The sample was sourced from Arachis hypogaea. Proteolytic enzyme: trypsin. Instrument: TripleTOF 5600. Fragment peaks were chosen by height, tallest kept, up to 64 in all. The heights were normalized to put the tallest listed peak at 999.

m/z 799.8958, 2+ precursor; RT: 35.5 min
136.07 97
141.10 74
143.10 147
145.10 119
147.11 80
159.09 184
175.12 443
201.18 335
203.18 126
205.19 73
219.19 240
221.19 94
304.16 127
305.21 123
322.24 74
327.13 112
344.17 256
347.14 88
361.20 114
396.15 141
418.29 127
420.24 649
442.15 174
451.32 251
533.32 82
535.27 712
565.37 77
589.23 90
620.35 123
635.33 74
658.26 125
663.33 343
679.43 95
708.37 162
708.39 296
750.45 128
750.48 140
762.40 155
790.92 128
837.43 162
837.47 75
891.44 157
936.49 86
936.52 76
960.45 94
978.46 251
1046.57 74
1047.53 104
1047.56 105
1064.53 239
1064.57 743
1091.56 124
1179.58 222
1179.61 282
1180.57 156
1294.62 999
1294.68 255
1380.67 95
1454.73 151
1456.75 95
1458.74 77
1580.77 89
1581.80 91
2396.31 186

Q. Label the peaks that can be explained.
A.
y1 +R	175.12
y2 +W	361.20
y5 +SLF	708.37
y6 +E	837.43
y7 +V	936.49
y8 +Q	1064.57
y9 +D	1179.58
b1 +[+304.2054]-D	420.24
b2 +D	535.27
b3 +Q	663.33
b4 +V	762.40
b5 +E	891.44
b6 +S	978.46
b7 +L	1091.56
y2-NH3	344.17
y8-NH3	1047.53
b6-H2O	960.45
a3	635.33
precursor-H2O^2	790.92
Imm-W	159.09

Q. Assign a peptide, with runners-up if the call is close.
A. [+304.2054]-DDQVESLFWR
Chance of being right: 0.99